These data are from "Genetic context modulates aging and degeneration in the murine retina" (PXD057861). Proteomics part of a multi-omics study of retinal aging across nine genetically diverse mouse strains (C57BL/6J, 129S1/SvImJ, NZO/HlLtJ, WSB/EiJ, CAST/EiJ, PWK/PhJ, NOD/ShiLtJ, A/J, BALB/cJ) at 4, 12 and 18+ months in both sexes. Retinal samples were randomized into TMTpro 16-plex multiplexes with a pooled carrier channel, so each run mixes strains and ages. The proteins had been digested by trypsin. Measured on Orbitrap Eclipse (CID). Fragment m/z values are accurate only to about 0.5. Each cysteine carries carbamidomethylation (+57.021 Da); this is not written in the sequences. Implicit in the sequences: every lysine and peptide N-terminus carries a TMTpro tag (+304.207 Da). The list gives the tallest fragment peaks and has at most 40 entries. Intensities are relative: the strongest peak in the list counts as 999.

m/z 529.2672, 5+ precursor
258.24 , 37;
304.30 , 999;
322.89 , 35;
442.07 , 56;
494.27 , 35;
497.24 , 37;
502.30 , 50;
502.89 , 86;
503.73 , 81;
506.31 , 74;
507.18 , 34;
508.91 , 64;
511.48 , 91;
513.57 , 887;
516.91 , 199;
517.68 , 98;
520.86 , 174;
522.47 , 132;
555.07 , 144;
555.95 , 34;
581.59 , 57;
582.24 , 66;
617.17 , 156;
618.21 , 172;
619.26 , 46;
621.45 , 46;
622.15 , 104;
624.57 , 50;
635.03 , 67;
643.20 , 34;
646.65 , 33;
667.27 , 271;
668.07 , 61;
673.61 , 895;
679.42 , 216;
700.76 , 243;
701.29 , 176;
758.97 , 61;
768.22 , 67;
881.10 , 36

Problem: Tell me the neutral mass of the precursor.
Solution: By the relation M = (m/z − 1.00728) × 5, M is 2641.300 Da.

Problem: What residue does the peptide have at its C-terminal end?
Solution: R, that is, arginine.

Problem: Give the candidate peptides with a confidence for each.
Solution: THTGERPYQCPECDKR 95%

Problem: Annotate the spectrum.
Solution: 304.30 y2^2, 667.27 y13^3, 700.76 y14^3, 701.29 b4, 520.86 y9^3, 555.07 y6^2, 881.10 b12^2, 322.89 b3^2

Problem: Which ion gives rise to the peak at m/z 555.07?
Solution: m/z 555.07, ion y6^2, the last 6 residues (PECDKR), charge 2+.

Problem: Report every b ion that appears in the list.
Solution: b3, b4 and b12.